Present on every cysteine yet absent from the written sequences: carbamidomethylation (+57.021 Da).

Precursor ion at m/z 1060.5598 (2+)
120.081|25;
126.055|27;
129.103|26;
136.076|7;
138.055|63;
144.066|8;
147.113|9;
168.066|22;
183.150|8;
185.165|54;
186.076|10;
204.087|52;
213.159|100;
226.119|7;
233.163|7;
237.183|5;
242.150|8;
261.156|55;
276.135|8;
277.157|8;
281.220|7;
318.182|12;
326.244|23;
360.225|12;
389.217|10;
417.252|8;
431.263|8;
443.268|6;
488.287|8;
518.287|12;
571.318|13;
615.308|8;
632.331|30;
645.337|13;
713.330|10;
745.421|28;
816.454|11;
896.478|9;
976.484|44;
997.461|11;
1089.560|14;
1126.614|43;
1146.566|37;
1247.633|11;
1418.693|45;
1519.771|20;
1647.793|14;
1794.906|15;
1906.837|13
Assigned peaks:
b2 213.159
y2 261.156
a2 185.165
y14 1418.693
y9 976.484
b12-H2O 1126.614
y6 632.331
y7 745.421
y1-H2O 129.103
Imm-F 120.081
b3 326.244
y15 1519.771
y18 1794.906
y10 1089.560
y17 1647.793
internal IFG 318.182
y5 518.287
y3 360.225
y8 816.454
y12 1247.633
internal IFGA 389.217
y1 147.113
internal FGA 276.135
y6-NH3 615.308
y4 431.263
internal VIFG 417.252
Ranking:
#1 IVIFGATGNTGLCALNSAVNK (99%)
PTMs: only the fixed ones
Calculated mass: 2119.1096 Da
Backbone bonds with an ion: 16 of 20
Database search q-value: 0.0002
Observed mass: 2119.105 Da
Residues the ladder does not order: I1-V2, G5-A6, G8-N9, T10-G11

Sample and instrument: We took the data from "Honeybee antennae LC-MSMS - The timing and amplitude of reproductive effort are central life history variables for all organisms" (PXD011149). The origin of the sample is Apis mellifera. enzyme=trypsin. The spectra were recorded on Q Exactive.